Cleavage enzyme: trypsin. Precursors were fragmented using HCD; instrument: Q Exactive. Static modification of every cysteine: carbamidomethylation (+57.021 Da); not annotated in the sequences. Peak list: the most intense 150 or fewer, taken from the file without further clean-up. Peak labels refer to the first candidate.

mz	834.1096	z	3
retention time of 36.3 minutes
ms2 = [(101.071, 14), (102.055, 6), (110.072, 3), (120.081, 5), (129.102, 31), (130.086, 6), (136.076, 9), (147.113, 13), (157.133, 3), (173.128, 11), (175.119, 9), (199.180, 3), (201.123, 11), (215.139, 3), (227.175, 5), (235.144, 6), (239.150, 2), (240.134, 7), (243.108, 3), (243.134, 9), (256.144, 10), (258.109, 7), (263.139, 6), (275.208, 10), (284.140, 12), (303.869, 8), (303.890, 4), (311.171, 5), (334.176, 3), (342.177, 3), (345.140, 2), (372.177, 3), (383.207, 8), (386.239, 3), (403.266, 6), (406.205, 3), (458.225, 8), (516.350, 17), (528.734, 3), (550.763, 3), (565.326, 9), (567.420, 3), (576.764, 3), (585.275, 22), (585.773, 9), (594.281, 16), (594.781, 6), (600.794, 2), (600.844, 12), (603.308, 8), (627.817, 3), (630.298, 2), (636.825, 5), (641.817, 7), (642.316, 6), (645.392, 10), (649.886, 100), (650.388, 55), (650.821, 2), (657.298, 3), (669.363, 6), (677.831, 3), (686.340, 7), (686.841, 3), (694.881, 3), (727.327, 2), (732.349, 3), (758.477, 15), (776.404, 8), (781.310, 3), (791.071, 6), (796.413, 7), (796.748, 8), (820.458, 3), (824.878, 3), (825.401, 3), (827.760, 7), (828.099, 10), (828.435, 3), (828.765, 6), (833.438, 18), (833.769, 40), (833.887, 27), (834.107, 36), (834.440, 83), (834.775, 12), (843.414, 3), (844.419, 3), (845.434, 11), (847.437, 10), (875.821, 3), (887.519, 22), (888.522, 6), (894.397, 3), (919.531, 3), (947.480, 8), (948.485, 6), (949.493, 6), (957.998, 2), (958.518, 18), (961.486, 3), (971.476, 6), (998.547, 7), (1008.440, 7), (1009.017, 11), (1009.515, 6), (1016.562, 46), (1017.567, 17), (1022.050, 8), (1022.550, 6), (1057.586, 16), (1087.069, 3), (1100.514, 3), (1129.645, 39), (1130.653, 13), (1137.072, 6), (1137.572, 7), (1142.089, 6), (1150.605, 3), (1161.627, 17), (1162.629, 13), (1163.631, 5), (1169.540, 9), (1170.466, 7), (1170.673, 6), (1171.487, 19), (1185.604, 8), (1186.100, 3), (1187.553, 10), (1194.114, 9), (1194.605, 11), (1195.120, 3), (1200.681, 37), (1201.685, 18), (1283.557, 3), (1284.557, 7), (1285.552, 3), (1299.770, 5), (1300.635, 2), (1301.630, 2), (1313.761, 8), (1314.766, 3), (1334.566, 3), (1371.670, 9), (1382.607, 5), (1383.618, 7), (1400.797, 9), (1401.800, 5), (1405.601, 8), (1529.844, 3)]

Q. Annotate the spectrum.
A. 147.113 is y(1) +K; 275.208 is y(2) +K; 403.266 is y(3) +Q; 516.350 is y(4) +L; 645.392 is y(5) +E; 758.477 is y(6) +L; 887.519 is y(7) +E; 1016.562 is y(8) +E; 1129.645 is y(9) +L; 565.326 is y(9)++; 1200.681 is y(10) +A; 600.844 is y(10)++; 1313.761 is y(11) +L; 1400.797 is y(12) +S; 1529.844 is y(13) +E; 957.998 is y(16)++ +EQQ; 1022.050 is y(17)++ +K; 1150.605 is y(19)++ +QE; 1194.114 is y(20)++ +S; 796.413 is y(20)+++; 201.123 is b(2) +IS; 458.225 is b(4) +QE; 843.414 is b(7) +KEQ; 971.476 is b(8) +Q; 1100.514 is b(9) +E; 550.763 is b(9)++; 1187.553 is b(10) +S; 594.281 is b(10)++; 1300.635 is b(11) +L; 650.821 is b(11)++; 1371.670 is b(12) +A; 686.340 is b(12)++; 129.102 is y(1)-H2O; 130.086 is y(1)-NH3; 386.239 is y(3)-NH3; 998.547 is y(8)-H2O; 949.493 is y(16)-NH3++; 1142.089 is y(19)-NH3++; 1185.604 is y(20)-NH3++; 311.171 is b(3)-H2O; 825.401 is b(7)-H2O; 1169.540 is b(10)-H2O; 585.275 is b(10)-H2O++; 641.817 is b(11)-H2O++; 677.831 is b(12)-NH3++; 173.128 is a(2); 834.107 is precursor+++; 215.139 is int(LE-CO); 243.134 is int(LE); 258.109 is int(QE); 345.140 is int(SQE); 372.177 is int(LEE); 101.071 is immonium Q; 102.055 is immonium E; 585.773 is b(10)-H2O++ 13C; 594.781 is b(10)++ 13C; 642.316 is b(11)-H2O++ 13C; 686.841 is b(12)++ 13C; 796.748 is y(20)+++ 13C; 834.440 is precursor+++ 13C; 834.775 is precursor+++ 13C2; 844.419 is b(7) 13C; 888.522 is y(7) 13C; 1017.567 is y(8) 13C; 1022.550 is y(17)++ 13C; 1130.653 is y(9) 13C; 1186.100 is y(20)-NH3++ 13C; 1194.605 is y(20)++ 13C; 1201.685 is y(10) 13C; 1301.630 is b(11) 13C; 1314.766 is y(11) 13C; 1401.800 is y(12) 13C

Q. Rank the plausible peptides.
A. ISQEKEQQESLALEELELQKK [99%]